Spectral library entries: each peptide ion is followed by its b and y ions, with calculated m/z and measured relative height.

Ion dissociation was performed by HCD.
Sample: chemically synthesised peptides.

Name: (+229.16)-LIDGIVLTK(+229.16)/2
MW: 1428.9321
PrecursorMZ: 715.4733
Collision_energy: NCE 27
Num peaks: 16
343.2543 32 b(1)
376.2757 15 y(1)
456.3383 26 b(2)
477.3234 19 y(2)
571.3653 100 b(3)
590.4075 24 y(3)
628.3867 8 b(4)
689.4759 30 y(4)
741.4708 25 b(5)
802.5599 5 y(5)
840.5392 16 b(6)
859.5814 86 y(6)
953.6233 13 b(7)
974.6083 20 y(7)
1054.6710 7 b(8)
1087.6924 20 y(8)

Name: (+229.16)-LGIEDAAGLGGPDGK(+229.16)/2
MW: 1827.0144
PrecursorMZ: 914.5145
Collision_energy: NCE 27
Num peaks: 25
343.2543 16 b(1)
376.2757 6 y(1)
400.2757 6 b(2)
433.2972 100 y(2)
513.3598 12 b(3)
548.3242 2 y(3)
642.4024 10 b(4)
645.3769 8 y(4)
702.3984 9 y(5)
757.4293 39 b(5)
759.4199 23 y(6)
828.4664 8 b(6)
872.5039 4 y(7)
899.5035 13 b(7)
929.5254 12 y(8)
956.5250 6 b(8)
1000.5625 6 y(9)
1069.6091 10 b(9)
1071.5996 17 y(10)
1126.6306 4 b(10)
1183.6520 3 b(11)
1186.6266 3 y(11)
1315.6691 3 y(12)
1395.7317 14 b(13)
1485.7747 3 y(14)

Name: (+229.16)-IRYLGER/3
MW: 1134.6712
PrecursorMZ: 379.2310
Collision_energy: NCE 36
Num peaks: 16
175.1190 100 y(1)
181.0951 2 y(3)^2
237.6372 1 y(4)^2
250.1813 38 b(2)^2
304.1616 7 y(2)
319.1689 1 y(5)^2
331.7130 8 b(3)^2
343.2543 30 b(1)
361.1830 96 y(3)
388.2550 6 b(4)^2
397.2194 9 y(6)^2
416.7657 19 b(5)^2
474.2671 51 y(4)
499.3554 3 b(2)
637.3304 37 y(5)
832.5242 2 b(5)

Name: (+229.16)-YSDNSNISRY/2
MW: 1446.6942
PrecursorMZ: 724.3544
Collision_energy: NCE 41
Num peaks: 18
182.0812 4 y(1)
338.1823 7 y(2)
393.2336 30 b(1)
425.2143 9 y(3)
480.2656 19 b(2)
538.2984 6 y(4)
595.2925 88 b(3)
633.8174 11 b(9)^2
652.3413 7 y(5)
709.3354 42 b(4)
739.3734 11 y(6)
796.3675 38 b(5)
853.4163 71 y(7)
910.4104 100 b(6)
968.4432 9 y(8)
1023.4944 7 b(7)
1055.4752 31 y(9)
1110.5265 21 b(8)

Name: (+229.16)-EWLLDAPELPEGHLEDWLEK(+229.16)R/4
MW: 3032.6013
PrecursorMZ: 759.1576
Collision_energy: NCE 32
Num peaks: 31
175.1190 1 y(1)
266.6920 2 y(2)^2
359.2128 1 b(1)
480.7950 10 y(5)^2
504.6104 2 y(10)^3
532.3768 2 y(2)
538.3085 1 y(6)^2
545.2921 4 b(2)
579.9756 29 y(12)^3
602.8298 2 y(7)^2
617.6702 9 y(13)^3
658.3762 16 b(3)
659.3718 8 y(8)^2
693.0354 16 y(15)^3
716.7144 2 y(16)^3
727.9013 4 y(9)^2
756.4120 13 y(10)^2
771.4603 7 b(4)
820.9333 7 y(11)^2
869.4597 100 y(12)^2
886.4872 28 b(5)
926.0018 10 y(13)^2
957.5243 35 b(6)
960.5828 4 y(5)
990.5231 6 y(14)^2
1037.5201 2 b(16)^2
1039.0494 17 y(15)^2
1074.5680 1 y(16)^2
1132.0814 2 y(17)^2
1183.6196 15 b(8)
1296.7037 5 b(9)

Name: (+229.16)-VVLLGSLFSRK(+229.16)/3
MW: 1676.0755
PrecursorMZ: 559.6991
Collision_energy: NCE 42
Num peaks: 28
266.6920 5 y(2)^2
310.2081 9 y(3)^2
329.2386 100 b(1)
376.2757 61 y(1)
383.7423 6 y(4)^2
428.3070 69 b(2)
440.2843 4 y(5)^2
483.8003 3 y(6)^2
512.3110 10 y(7)^2
532.3768 2 y(2)
541.3911 68 b(3)
568.8531 16 y(8)^2
619.4089 3 y(3)
625.3951 25 y(9)^2
651.4108 6 b(10)^2
654.4752 18 b(4)
674.9293 43 y(10)^2
711.4966 24 b(5)
766.4773 5 y(4)
798.5287 26 b(6)
879.5613 2 y(5)
911.6127 5 b(7)
966.5934 4 y(6)
1023.6149 21 y(7)
1058.6812 2 b(8)
1136.6989 14 y(8)
1145.7131 2 b(9)
1249.7830 5 y(9)

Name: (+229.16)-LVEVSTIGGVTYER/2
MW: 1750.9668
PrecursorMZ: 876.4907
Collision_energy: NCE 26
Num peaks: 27
175.1190 58 y(1)
304.1616 4 y(2)
343.2543 100 b(1)
442.3227 66 b(2)
467.2249 6 y(3)
568.2725 9 y(4)
571.3653 78 b(3)
667.3409 3 y(5)
670.4337 48 b(4)
705.3672 1 y(13)^2
724.3624 10 y(6)
757.4657 20 b(5)
781.3839 40 y(7)
858.5134 22 b(6)
894.4680 13 y(8)
971.5975 25 b(7)
995.5156 13 y(9)
1028.6189 10 b(8)
1082.5476 44 y(10)
1085.6404 8 b(9)
1181.6161 31 y(11)
1184.7089 12 b(10)
1285.7565 7 b(11)
1310.6587 37 y(12)
1409.7271 43 y(13)
1448.8198 1 b(12)
1577.8624 14 b(13)

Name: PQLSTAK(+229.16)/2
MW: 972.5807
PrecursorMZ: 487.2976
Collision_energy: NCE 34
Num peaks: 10
226.1186 100 b(2)
339.2027 24 b(3)
376.2757 24 y(1)
426.2347 5 b(4)
438.7712 2 y(6)^2
447.3128 28 y(2)
548.3605 31 y(3)
635.3926 76 y(4)
748.4766 84 y(5)
876.5352 6 y(6)

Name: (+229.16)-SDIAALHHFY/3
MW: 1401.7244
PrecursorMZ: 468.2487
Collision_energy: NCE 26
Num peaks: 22
182.0812 15 y(1)
302.1373 6 y(4)^2
317.2022 1 b(1)
329.1496 14 y(2)
358.6794 11 y(5)^2
394.1979 15 y(6)^2
429.7165 12 y(7)^2
432.2292 74 b(2)
466.2085 31 y(3)
469.2689 22 b(7)^2
486.2585 5 y(8)^2
537.7983 53 b(8)^2
545.3132 100 b(3)
603.2674 37 y(4)
611.3325 22 b(9)^2
616.3503 68 b(4)
687.3875 56 b(5)
716.3515 22 y(5)
787.3886 41 y(6)
800.4716 25 b(6)
858.4257 15 y(7)
937.5305 27 b(7)

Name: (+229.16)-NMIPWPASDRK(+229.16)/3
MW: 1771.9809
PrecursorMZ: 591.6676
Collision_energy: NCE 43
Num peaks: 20
159.0894 12 immonium W
266.6920 19 y(2)^2
344.2131 62 b(1)
367.7216 1 y(4)^2
376.2757 30 y(1)
451.7665 14 y(6)^2
475.2536 100 b(2)
532.3768 12 y(2)
544.8062 5 y(7)^2
588.3377 70 b(3)
593.3325 26 y(8)^2
647.4038 1 y(3)
649.8746 3 y(9)^2
685.3904 5 b(4)
734.4358 2 y(4)
805.4730 3 y(5)
871.4698 6 b(5)
902.5257 19 y(6)
1088.6050 3 y(7)
1185.6577 22 y(8)

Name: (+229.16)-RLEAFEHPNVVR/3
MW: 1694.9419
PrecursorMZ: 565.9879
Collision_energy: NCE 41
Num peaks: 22
175.1190 98 y(1)
274.1874 7 y(2)
292.6794 5 y(5)^2
314.7026 14 b(3)^2
350.2212 3 b(4)^2
361.2088 5 y(6)^2
373.2558 6 y(3)
386.2713 9 b(1)
423.7554 12 b(5)^2
487.2987 24 y(4)
488.2767 38 b(6)^2
499.2643 10 y(8)^2
556.8062 30 b(7)^2
584.3515 100 y(5)
662.3540 6 b(9)^2
699.4351 8 b(4)
721.4104 14 y(6)
761.4224 6 b(11)^2
846.5035 12 b(5)
975.5461 40 b(6)
1068.5585 5 y(9)
1112.6050 4 b(7)

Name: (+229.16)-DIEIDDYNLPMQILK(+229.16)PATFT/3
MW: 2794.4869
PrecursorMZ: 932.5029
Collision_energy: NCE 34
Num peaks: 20
267.1339 7 y(2)
345.1971 17 b(1)
368.1816 5 y(3)
458.2812 14 b(2)
536.2715 55 y(5)
587.3238 49 b(3)
700.4079 31 b(4)
738.4283 4 y(11)^2
815.4348 38 b(5)
893.5294 40 y(6)
930.4617 100 b(6)
1006.6135 39 y(7)
1093.5251 36 b(7)
1119.6975 14 y(8)
1130.6187 42 b(15)^2
1207.5680 85 b(8)
1247.7561 6 y(9)
1320.6521 56 b(9)
1378.7966 5 y(10)
1475.8494 17 y(11)